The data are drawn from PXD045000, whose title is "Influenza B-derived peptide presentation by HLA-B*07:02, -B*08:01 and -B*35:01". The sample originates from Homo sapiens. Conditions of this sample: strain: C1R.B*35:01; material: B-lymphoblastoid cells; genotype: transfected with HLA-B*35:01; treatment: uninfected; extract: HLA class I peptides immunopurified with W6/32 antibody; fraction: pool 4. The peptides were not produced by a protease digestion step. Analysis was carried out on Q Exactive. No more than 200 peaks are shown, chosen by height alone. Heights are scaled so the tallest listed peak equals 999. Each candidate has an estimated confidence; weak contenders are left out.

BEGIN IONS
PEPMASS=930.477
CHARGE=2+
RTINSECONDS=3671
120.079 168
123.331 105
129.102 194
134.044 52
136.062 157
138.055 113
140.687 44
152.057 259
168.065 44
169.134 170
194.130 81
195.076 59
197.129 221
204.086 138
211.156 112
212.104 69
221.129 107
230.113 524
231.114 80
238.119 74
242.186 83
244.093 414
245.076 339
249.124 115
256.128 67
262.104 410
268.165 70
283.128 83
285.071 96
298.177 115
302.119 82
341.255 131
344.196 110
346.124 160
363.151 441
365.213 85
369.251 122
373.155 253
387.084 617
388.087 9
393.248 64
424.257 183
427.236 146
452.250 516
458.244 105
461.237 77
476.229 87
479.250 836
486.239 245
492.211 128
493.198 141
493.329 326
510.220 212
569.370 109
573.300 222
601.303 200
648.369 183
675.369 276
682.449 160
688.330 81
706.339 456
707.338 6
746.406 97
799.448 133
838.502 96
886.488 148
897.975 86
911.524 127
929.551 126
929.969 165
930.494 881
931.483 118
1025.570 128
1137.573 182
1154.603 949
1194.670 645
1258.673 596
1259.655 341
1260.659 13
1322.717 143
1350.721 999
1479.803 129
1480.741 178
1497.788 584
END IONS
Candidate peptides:
* IKVLDINDNEPVFTQD, probability 0.99
Mods: none | Calculated mass: 1858.9313 Da | Backbone bonds with an ion: 11 of 15 | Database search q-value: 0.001 | Protein match: Desmoglein-2 (DSG2, Q14126) | Taxon: Homo sapiens | Residues whose order the peaks leave open: I1-K2, L4-D5, N7-D8, P11-V12
Assignments: 1350.721 is b12; 1154.603 is b10; 1497.788 is b13; 230.113 is internal TQ; 706.339 is y6; 363.151 is y3; 244.093 is y2-18; 262.104 is y2; 245.076 is y2-17; 573.300 is internal PVFTQ; 197.129 is internal PV; 510.220 is y4; 1137.573 is b10-17; 169.134 is internal PV-28; 120.079 is imm F; 682.449 is b6; 346.124 is y3-17; 493.198 is y4-17; 341.255 is b3; 1479.803 is b13-18; 492.211 is y4-18; 1025.570 is b9; 911.524 is b8; 249.124 is internal FT; 344.196 is internal PVF; 569.370 is b5; 221.129 is internal FT-28; 242.186 is b2; 688.330 is y6-18; 231.114 is internal FT-18; 212.104 is internal TQ-18; 134.044 is y1; 707.338 is y6 isotope